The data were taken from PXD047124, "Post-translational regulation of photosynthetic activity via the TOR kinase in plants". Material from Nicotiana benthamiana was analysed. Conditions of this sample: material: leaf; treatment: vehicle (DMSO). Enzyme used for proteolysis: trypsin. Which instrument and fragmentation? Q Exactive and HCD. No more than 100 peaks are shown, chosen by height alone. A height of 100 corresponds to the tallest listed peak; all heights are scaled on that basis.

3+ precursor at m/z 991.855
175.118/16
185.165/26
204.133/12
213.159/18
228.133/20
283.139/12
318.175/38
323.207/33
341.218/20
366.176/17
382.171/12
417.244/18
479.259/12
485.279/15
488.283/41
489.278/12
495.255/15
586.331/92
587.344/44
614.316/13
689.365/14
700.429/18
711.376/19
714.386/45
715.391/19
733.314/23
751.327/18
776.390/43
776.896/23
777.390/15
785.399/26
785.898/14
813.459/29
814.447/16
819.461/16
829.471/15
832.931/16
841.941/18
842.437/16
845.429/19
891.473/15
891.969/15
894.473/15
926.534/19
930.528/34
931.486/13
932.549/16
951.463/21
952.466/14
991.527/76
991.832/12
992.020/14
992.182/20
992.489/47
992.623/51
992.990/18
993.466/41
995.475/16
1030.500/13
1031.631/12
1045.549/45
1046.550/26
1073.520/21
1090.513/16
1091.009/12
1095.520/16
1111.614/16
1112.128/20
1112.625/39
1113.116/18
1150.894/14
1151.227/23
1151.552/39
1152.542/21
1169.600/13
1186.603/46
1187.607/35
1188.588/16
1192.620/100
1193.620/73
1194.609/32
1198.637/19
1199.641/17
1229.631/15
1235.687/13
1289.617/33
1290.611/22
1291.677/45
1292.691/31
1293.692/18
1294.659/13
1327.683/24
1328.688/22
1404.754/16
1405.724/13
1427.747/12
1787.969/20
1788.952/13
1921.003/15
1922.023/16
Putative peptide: LGYGESGSPPKIPGGATLVFDTELVAVNGK
ID confidence: 99%
PTMs: none
Calculated mass: 2972.5495 Da
Share of listed intensity explained: 42%
Cleavages seen: 15 of 29
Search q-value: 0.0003
Order taken from the database: L1-S8, P9-K11, P13-T17, G29-K30
Interpreted peaks: 204.133 y2, 318.175 y3, 417.244 y4, 488.283 y5, 587.344 y6, 700.429 y7, 829.471 y8, 930.528 y9, 1045.549 y10, 1192.620 y11, 1291.677 y12, 1404.754 y13, 1787.969 y18, 894.473 y18(2+), 751.327 b8, 1073.520 b11, 1186.603 b12, 785.399 b17(2+), 841.941 b18(2+), 891.473 b19(2+), 733.314 b8-18, 1169.600 b12-17, 776.390 b17-18(2+), 832.931 b18-18(2+), 1405.724 b29-17(2+), 283.139 internal-PGGA, 323.207 internal-PPK, 776.896 b17-18(2+) iso1, 785.898 b17(2+) iso1, 842.437 b18(2+) iso1, 891.969 b19(2+) iso1, 1046.550 y10 iso1, 1187.607 b12 iso1, 1193.620 y11 iso1, 1292.691 y12 iso1, 1293.692 y12 iso2